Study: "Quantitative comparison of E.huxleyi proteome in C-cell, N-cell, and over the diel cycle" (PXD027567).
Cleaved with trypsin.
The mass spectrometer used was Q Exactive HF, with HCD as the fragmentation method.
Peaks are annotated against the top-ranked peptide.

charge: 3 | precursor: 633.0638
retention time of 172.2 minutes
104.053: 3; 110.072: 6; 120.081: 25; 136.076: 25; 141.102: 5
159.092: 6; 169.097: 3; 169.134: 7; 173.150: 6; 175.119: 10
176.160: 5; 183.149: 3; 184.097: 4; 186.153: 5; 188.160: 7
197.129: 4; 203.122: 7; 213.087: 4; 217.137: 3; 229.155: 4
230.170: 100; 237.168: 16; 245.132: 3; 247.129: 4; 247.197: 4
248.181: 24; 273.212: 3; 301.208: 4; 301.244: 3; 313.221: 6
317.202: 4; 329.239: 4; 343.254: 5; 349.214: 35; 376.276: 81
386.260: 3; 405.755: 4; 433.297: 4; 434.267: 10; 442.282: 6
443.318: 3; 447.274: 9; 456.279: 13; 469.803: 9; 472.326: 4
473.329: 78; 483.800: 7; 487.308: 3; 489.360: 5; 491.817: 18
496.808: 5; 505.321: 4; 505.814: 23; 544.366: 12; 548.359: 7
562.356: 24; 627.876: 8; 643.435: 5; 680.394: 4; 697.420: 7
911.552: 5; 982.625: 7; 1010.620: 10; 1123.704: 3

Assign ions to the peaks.
| m/z | ion |
|---|---|
| 376.276 | y1 |
| 473.329 | y2 |
| 237.168 | y2++ |
| 544.366 | y3 |
| 643.435 | y4 |
| 329.239 | b1 |
| 697.420 | b4 |
| 349.214 | b4++ |
| 405.755 | b5++ |
| 911.552 | b6 |
| 456.279 | b6++ |
| 1010.620 | b7 |
| 505.814 | b7++ |
| 1123.704 | b8 |
| 562.356 | b8++ |
| 627.876 | b9++ |
| 680.394 | b4-NH3 |
| 447.274 | b6-H2O++ |
| 496.808 | b7-H2O++ |
| 301.244 | a1 |
| 982.625 | a7 |
| 141.102 | AP-CO internal |
| 169.097 | AP internal |
| 213.087 | PD internal |
| 217.137 | IM-CO internal |
| 245.132 | IM internal |
| 104.053 | immonium M |
| 230.170 | intact tag |

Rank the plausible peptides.
[TMT6plex]-VRPDLTVIMVAPK[TMT6plex]
Probability correct: 99%